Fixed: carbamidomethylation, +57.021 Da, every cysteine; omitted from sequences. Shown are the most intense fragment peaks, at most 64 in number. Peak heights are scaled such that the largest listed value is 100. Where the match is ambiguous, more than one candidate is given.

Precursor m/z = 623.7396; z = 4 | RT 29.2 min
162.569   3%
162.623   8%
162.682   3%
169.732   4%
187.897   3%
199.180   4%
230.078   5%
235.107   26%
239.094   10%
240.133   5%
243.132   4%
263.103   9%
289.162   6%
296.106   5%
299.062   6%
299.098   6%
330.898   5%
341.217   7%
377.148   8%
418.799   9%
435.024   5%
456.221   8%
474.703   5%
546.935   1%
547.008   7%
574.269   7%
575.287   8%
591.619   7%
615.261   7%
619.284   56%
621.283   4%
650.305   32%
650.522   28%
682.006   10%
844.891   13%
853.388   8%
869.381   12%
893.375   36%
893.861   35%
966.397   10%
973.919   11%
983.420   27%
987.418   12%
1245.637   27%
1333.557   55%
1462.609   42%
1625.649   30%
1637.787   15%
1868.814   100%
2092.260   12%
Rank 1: NDSMCVCYECSVNECKGHDK (confidence 90%)
Calculated mass: 2490.9331 Da
Precursor error: -1.5 ppm
Bond coverage: 6 of 19
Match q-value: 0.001
Residues whose order the peaks leave open: N1-D2, S3-C7, C10-V12, N13-K16, G17-K20
Fragment annotation:
  1333.557 y11
  1462.609 y12
  1625.649 y13
  987.418 y8
  456.221 y4
  299.098 b3-H2O
  230.078 b2

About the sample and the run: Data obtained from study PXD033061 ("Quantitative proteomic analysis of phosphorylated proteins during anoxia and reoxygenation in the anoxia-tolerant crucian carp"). organism=Carassius carassius. The protease used was trypsin. Source instrument: Q Exactive.